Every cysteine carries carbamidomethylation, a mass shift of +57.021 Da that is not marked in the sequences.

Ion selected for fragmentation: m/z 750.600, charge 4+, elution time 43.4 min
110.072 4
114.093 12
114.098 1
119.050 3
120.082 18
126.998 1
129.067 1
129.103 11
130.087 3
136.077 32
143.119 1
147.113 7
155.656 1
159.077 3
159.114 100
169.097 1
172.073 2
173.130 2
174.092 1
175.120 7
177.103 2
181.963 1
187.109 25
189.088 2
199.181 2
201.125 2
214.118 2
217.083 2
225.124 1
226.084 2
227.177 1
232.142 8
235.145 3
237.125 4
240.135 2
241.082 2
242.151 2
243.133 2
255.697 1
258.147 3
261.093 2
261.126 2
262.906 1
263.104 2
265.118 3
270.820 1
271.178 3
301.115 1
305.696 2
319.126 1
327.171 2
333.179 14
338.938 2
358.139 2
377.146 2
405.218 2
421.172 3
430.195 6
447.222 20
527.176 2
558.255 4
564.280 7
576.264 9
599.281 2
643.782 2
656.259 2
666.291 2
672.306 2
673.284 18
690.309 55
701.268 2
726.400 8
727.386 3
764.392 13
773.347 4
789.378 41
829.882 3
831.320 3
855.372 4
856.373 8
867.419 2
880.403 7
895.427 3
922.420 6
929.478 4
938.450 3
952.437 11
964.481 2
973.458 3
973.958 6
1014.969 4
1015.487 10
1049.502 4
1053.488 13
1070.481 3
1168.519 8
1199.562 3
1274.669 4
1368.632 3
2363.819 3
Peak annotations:
* 147.113 = y_1 +K
* 333.179 = y_3 +GE
* 447.222 = y_4 +N
* 576.264 = y_5 +E
* 690.309 = y_6 +N
* 789.378 = y_7 +V
* 952.437 = y_8 +Y
* 1053.488 = y_9 +T
* 1168.519 = y_10 +D
* 1368.632 = y_12 +TV
* 187.109 = b_2 +SV
* 973.458 = b_18^2
* 129.103 = y_1-H2O
* 130.087 = y_1-NH3
* 258.147 = y_2-H2O
* 430.195 = y_4-NH3
* 558.255 = y_5-H2O
* 673.284 = y_6-NH3
* 169.097 = b_2-H2O
* 327.171 = b_4-H2O
* 1014.969 = b_19-H2O^2
* 159.114 = a_2
* 159.077 = int. TG
* 172.073 = int. NG
* 173.130 = int. VT-CO
* 189.088 = int. DT-CO
* 201.125 = int. VT
* 214.118 = int. VN
* 217.083 = int. DT
* 237.125 = int. TY-CO
* 263.104 = int. FD
* 265.118 = int. TY
* 301.115 = int. ENG
* 358.139 = int. NEN
* 405.218 = int. VTGF
* 421.172 = int. TGFD
* 110.072 = imm. H
* 120.082 = imm. F
* 136.077 = imm. Y
* 973.958 = b_18^2 13C
Top candidate: SVTGFDSAHDTERNLTVDTYVNENGEK picked at isotope +1 0.80; else SVTGFDSAHDTERN[Deamidated]LTVDTYVNENGEK 0.10
Protein: Protein-glutamine gamma-glutamyltransferase 4 (TGM4, P49221)
Position in protein: 288-314
Protein's organism: Homo sapiens
Precursor neutral mass: 2998.371 Da (M+1 peak)

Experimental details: This sample is of Homo sapiens origin. Protease: trypsin. The fragmentation method was HCD.